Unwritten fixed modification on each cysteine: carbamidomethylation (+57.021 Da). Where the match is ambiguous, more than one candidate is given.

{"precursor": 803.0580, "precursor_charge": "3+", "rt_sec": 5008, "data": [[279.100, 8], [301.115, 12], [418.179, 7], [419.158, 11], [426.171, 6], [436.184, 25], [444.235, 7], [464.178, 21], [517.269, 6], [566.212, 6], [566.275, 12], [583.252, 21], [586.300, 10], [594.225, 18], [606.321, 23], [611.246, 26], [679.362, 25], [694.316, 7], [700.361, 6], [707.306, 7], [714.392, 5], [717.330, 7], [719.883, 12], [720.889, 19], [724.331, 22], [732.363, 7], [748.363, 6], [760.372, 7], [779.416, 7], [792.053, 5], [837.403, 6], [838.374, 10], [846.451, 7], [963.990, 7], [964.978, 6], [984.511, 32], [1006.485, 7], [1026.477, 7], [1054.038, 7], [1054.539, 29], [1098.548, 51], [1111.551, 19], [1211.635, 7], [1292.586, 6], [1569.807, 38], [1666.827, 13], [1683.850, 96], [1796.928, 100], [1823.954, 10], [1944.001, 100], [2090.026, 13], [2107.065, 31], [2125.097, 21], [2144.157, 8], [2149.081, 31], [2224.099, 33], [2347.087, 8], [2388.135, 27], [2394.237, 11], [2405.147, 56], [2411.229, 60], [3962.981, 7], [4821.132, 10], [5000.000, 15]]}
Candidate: ANDYFINMNIINPHALPMYR (99%)
Mods: none; Molecular formula: C109H163N29O29S2; Calculated mass: 2406.1613 Da; Precursor mass error: -3.8 ppm; Share of listed intensity explained: 61%; Bonds covered: 13 of 19; Neutral mass: 2406.152 Da
Assignments:
* 566.275 = y4
* 679.362 = y5
* 444.235 = y7²⁺
* 984.511 = y8
* 1098.548 = y9
* 1211.635 = y10
* 606.321 = y10²⁺
* 719.883 = y12²⁺
* 1569.807 = y13
* 1683.850 = y14
* 1796.928 = y15
* 1944.001 = y16
* 2107.065 = y17
* 1054.038 = y17²⁺
* 1111.551 = y18²⁺
* 301.115 = b3
* 464.178 = b4
* 611.246 = b5
* 724.331 = b6
* 838.374 = b7
* 1666.827 = y14-NH3
* 963.990 = y16-NH3²⁺
* 2090.026 = y17-NH3
* 594.225 = b5-NH3
* 707.306 = b6-NH3
* 436.184 = a4
* 583.252 = a5
* 279.100 = int(DY)

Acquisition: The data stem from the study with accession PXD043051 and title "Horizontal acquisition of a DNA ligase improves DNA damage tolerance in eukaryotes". Source organism: Adineta vaga. Proteolysis was carried out with trypsin. The mass spectrometer used for acquisition was timsTOF Pro.